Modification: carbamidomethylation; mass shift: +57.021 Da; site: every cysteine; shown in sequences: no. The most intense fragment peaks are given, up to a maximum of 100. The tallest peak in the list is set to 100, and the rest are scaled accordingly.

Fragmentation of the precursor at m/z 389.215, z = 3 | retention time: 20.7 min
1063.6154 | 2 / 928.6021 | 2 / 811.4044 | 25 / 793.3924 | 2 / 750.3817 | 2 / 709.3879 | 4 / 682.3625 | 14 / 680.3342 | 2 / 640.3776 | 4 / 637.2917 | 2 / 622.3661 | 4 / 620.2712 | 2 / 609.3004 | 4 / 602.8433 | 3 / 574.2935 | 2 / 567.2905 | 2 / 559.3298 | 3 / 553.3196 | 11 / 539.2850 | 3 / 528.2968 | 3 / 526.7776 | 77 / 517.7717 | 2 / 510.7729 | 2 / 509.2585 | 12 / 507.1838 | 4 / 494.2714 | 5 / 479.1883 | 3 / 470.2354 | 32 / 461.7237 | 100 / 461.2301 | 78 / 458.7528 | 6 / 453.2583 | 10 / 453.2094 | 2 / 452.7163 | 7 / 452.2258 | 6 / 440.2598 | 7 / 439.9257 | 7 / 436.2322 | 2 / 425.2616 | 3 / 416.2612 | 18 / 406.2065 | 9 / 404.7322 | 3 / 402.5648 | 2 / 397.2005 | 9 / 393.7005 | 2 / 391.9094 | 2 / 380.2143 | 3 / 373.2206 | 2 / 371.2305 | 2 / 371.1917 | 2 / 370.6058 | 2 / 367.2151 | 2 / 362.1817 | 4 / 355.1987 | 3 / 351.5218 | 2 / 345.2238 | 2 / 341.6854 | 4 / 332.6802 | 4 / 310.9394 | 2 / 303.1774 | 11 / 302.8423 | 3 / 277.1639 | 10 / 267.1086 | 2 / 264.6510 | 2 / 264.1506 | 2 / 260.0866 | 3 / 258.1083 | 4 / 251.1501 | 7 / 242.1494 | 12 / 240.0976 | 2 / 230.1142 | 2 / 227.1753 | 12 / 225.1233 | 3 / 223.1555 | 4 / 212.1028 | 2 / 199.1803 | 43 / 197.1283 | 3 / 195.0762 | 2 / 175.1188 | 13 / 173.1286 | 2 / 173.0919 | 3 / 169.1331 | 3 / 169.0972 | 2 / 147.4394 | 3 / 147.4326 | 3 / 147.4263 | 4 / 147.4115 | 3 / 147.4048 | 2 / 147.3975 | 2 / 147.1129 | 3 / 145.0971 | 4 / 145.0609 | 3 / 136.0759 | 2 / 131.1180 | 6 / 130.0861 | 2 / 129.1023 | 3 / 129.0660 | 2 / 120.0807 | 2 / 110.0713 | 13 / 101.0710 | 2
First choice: ILQEEHLQR
Confidence: 99%
Chemical formula: C50H84N16O16
Bond coverage: 8 of 8
Observed mass: 1164.623 Da
Order taken from the database: none
Identified fragments:
175.12	y_1
303.18	y_2
416.26	y_3
553.32	y_4
277.16	y_4 2+
682.36	y_5
341.69	y_5 2+
811.40	y_6
406.21	y_6 2+
470.24	y_7 2+
526.78	y_8 2+
351.52	y_8 3+
227.18	b_2
750.38	b_6
332.68	y_5-H2O 2+
793.39	y_6-H2O
397.20	y_6-H2O 2+
461.23	y_7-H2O 2+
461.72	y_7-NH3 2+
517.77	y_8-H2O 2+
199.18	a_2
223.16	internal-HL-CO
230.11	internal-QE-CO
240.10	internal-QE-H2O
242.15	internal-LQ
251.15	internal-HL
258.11	internal-QE
267.11	internal-EH
371.19	internal-LQE
101.07	imm(Q)
110.07	imm(H)

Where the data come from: Experimental condition: run type: standard. Peptides were fragmented with HCD. The sample consists of synthetic peptides.